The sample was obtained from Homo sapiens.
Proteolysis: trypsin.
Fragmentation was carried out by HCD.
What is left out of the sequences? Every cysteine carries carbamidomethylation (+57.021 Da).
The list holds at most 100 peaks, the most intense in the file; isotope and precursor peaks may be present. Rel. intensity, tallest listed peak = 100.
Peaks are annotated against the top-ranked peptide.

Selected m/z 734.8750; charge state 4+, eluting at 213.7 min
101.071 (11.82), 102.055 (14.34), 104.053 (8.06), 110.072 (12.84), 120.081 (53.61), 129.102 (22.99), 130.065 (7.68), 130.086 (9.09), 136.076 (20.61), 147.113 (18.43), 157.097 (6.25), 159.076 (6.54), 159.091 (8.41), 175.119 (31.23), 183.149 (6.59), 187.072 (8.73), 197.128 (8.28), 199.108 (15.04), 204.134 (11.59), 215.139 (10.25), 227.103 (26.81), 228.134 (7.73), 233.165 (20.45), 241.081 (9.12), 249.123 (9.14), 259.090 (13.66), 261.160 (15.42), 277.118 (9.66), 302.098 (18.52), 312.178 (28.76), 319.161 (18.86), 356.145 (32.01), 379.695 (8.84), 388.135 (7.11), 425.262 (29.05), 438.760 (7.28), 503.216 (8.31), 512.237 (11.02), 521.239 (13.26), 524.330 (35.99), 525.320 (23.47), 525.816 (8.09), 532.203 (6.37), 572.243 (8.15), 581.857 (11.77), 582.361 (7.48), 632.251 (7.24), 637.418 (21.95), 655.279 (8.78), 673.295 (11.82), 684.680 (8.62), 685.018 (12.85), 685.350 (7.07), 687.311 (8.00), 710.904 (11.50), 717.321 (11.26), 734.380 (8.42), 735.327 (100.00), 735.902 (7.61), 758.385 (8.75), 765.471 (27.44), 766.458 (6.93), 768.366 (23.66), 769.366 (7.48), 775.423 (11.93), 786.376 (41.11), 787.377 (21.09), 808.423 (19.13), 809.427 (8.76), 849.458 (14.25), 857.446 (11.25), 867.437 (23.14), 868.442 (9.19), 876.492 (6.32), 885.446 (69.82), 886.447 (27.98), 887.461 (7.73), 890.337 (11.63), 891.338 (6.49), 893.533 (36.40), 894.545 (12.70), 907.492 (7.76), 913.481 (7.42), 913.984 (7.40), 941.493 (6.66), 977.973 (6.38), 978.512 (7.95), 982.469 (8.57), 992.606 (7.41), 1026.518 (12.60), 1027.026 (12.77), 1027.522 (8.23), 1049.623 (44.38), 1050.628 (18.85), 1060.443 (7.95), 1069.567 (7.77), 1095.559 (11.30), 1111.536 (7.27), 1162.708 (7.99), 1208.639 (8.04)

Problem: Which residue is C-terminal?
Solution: Arginine, R.

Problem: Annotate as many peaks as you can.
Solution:
  175.119 y1 +R
  312.178 y2 +H
  425.262 y3 +I
  524.330 y4 +V
  637.418 y5 +I
  765.471 y6 +Q
  893.533 y7 +Q
  992.606 y8 +V
  1049.623 y9 +G
  525.320 y9^2
  1162.708 y10 +I
  581.857 y10^2
  710.904 y12^2 +EE
  775.423 y13^2 +E
  913.481 y15^2 +EF
  1026.518 y17^2 +PE
  684.680 y17^3
  157.097 b2 +VG
  572.243 b5 +DYH
  673.295 b6 +T
  786.376 b7 +L
  885.446 b8 +V
  1111.536 b10 +PE
  876.492 y7-NH3
  438.760 y7-NH3^2
  655.279 b6-H2O
  768.366 b7-H2O
  867.437 b8-H2O
  129.102 a2
  758.385 a7
  857.446 a8
  197.128 VP internal
  199.108 PE-CO internal
  215.139 TL internal
  227.103 PE internal
  228.134 VQ internal
  241.081 EE-H2O internal
  249.123 EF-CO internal
  259.090 EE internal
  277.118 EF internal
  356.145 PEE internal
  388.135 EEE internal
  503.216 PEEF internal
  101.071 Imm-Q
  102.055 Imm-E
  110.072 Imm-H
  120.081 Imm-F
  136.076 Imm-Y
  582.361 y10^2 M+1
  685.018 y17^3 M+1
  685.350 y17^3 M+2
  769.366 b7-H2O M+1
  787.377 b7 M+1
  868.442 b8-H2O M+1
  886.447 b8 M+1
  913.984 y15^2 M+1
  1027.026 y17^2 M+1
  1027.522 y17^2 M+2
  1050.628 y9 M+1

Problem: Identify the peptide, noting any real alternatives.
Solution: VGDYHTLVPEEFEEEIGVQQIVIHR [0.99]

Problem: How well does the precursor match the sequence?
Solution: With a calculated m/z of 734.8752, the error comes to -0.2 ppm.